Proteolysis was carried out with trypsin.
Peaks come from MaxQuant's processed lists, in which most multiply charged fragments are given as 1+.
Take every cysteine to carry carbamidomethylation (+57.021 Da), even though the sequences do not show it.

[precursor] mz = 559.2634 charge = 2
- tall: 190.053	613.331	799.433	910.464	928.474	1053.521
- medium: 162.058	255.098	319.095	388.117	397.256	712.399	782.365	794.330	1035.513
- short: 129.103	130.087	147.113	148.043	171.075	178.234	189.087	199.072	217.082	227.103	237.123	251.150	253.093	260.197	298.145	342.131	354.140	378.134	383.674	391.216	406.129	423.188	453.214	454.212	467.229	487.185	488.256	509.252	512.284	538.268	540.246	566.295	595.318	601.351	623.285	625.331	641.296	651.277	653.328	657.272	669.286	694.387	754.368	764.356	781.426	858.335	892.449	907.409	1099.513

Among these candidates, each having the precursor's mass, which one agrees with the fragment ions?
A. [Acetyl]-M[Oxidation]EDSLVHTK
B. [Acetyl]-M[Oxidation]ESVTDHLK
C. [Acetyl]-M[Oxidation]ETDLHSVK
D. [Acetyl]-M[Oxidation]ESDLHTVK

Choice B ([Acetyl]-M[Oxidation]ESVTDHLK). How many b and y ions does each candidate match? 5 for A, 12 for B, 5 for C and 7 for D.

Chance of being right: 99%
Ions assigned: {"129.103": "y(1)-H2O", "130.087": "y(1)-NH3", "147.113": "y(1)", "162.058": "a(1)", "189.087": "internal-ES-CO", "190.053": "b(1)", "199.072": "internal-ES-H2O", "217.082": "internal-ES", "251.150": "internal-HL", "253.093": "internal-DH", "255.098": "b(2)-CH4SO", "260.197": "y(2)", "319.095": "b(2)", "342.131": "b(3)-CH4SO", "354.140": "internal-TDH", "378.134": "a(3)", "388.117": "b(3)-H2O", "391.216": "y(7)-H2O^2", "397.256": "y(3)", "406.129": "b(3)", "467.229": "internal-TDHL", "487.185": "b(4)-H2O", "512.284": "y(4)", "595.318": "y(5)-H2O", "613.331": "y(5)", "657.272": "b(6)-CH4SO", "694.387": "y(6)-H2O", "712.399": "y(6)", "781.426": "y(7)-H2O", "794.330": "b(7)-CH4SO", "799.433": "y(7)", "858.335": "b(7)", "910.464": "y(8)-H2O", "928.474": "y(8)"}